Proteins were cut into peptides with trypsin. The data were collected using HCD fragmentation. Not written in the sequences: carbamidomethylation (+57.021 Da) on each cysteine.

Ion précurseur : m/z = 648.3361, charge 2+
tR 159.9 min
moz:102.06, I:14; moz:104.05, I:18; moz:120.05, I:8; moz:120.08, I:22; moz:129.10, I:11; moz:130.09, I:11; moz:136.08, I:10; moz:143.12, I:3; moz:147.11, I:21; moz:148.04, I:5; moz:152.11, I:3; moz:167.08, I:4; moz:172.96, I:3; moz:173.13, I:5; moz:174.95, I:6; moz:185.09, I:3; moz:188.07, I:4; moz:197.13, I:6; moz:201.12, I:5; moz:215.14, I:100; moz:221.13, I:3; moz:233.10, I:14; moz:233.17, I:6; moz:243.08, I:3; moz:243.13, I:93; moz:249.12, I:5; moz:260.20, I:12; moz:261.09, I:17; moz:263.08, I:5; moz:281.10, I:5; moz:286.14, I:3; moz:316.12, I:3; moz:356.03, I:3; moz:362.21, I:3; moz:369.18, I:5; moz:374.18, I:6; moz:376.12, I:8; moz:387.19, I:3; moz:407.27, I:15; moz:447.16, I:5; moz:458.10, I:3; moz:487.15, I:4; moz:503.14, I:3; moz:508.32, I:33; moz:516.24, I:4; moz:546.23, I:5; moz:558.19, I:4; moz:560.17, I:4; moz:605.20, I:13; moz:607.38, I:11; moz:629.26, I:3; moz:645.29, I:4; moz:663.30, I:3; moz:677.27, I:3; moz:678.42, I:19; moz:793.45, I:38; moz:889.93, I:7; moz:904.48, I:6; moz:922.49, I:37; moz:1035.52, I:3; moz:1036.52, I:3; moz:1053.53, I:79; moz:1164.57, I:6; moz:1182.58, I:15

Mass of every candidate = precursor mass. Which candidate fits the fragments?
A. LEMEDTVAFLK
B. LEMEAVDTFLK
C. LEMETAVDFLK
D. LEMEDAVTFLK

The answer is D, LEMEDAVTFLK. For the b and y ions, the match counts are 10 for A, 10 for B, 9 for C and 12 for D.

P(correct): 0.99
Interpreted peaks: imm E at 102.06, imm M at 104.05, imm F at 120.08, y(1)-H2O at 129.10, y(1)-NH3 at 130.09, y(1) at 147.11, VT-CO internal at 173.13, VT internal at 201.12, a(2) at 215.14, TF-CO internal at 221.13, EM-CO internal at 233.10, EM-H2O internal at 243.08, b(2) at 243.13, TF internal at 249.12, y(2) at 260.20, EM internal at 261.09, DAV internal at 286.14, EDA internal at 316.12, TFL internal at 362.21, b(3) at 374.18, MED internal at 376.12, DAVT internal at 387.19, y(3) at 407.27, MEDA internal at 447.16, y(4) at 508.32, y(5) at 607.38, y(6) at 678.42, y(7) at 793.45, y(8)-H2O at 904.48, y(8) at 922.49, y(9)-H2O at 1035.52, y(9)-H2O M+1 at 1036.52, y(9) at 1053.53, y(10)-H2O at 1164.57, y(10) at 1182.58